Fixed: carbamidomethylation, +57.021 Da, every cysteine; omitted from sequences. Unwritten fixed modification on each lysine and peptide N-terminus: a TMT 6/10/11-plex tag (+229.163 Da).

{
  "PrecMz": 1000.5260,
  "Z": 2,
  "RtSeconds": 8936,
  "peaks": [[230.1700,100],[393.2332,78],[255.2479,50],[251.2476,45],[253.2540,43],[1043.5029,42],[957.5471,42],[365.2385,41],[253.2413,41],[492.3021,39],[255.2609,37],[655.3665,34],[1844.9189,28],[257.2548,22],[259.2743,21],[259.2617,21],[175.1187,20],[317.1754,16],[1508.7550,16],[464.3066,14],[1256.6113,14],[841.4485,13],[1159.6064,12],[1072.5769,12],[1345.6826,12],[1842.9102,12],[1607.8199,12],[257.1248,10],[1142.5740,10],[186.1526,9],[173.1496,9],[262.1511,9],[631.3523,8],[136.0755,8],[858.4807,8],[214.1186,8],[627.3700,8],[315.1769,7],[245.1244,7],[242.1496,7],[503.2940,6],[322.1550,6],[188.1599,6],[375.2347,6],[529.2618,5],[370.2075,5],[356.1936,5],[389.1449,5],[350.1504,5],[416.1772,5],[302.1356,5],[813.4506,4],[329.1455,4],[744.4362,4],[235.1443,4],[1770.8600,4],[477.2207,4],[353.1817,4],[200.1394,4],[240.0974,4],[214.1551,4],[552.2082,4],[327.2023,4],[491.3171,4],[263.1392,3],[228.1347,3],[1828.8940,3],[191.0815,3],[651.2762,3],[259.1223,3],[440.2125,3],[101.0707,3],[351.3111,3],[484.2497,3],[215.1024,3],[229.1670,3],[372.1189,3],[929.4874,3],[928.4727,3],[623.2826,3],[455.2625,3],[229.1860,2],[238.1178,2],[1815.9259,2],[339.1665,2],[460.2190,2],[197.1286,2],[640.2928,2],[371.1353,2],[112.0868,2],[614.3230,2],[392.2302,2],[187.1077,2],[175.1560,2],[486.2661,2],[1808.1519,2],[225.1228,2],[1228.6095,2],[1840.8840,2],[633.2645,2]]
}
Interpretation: YVYWSDVNLQQISR
Assignment confidence: almost certain, 99%
PTMs: only the fixed ones
Elemental formula: C89[13C]4H139N22[15N]O26
Mass error: +0.4 ppm
Intensity explained: 61%
Backbone bonds with an ion: 13 of 13
Assignments: 230.17 cleaved tag | 393.23 b1 | 1043.50 b6 | 957.55 y8 | 365.24 a1 | 492.30 b2 | 655.37 b3 | 175.12 y1 | 1508.76 y12 | 464.31 a2 | 1256.61 b8 | 841.45 b4 | 1159.61 y10 | 1072.58 y9 | 1345.68 y11 | 1607.82 y13 | 257.12 int. QQ | 1142.57 b7 | 262.15 y2 | 631.35 y5 | 136.08 immonium Y | 858.48 y7 | 214.12 int. VN | 627.37 a3 | 245.12 y2-NH3 | 242.15 int. LQ | 503.29 y4 | 322.16 int. YW-CO | 375.23 y3 | 370.21 int. LQQ | 356.19 int. NLQ | 389.14 int. WSD | 350.15 int. YW | 416.18 int. SDVN | 302.14 int. SDV | 813.45 a4 | 329.15 int. DVN | 744.44 y6 | 235.14 int. VY-CO | 200.14 int. NL-CO | 214.16 int. LQ-CO | 552.21 int. YWSD | 327.20 int. VNL | 263.14 int. VY | 228.13 int. NL | 101.07 immonium Q | 484.25 int. NLQQ | 215.10 int. DV | 928.47 b5 | 455.26 int. VNLQ | 371.14 int. WSD-H2O | 112.09 immonium R-NH3 | 614.32 y5-NH3 | 187.11 int. DV-CO | 486.27 y4-NH3

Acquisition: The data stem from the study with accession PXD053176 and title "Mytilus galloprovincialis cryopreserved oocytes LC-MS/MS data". Organism(s): Mytilus galloprovincialis. Sample conditions: material: oocytes; multiplexed conditions: seawater control, DMSO 1.5 M, ethylene glycol 1.5 M, each cryoprotectant with flash freezing or monitored slow freezing; fraction: 6. Protein digestion was performed with trypsin. Mass spectrometer used: LTQ Orbitrap Elite.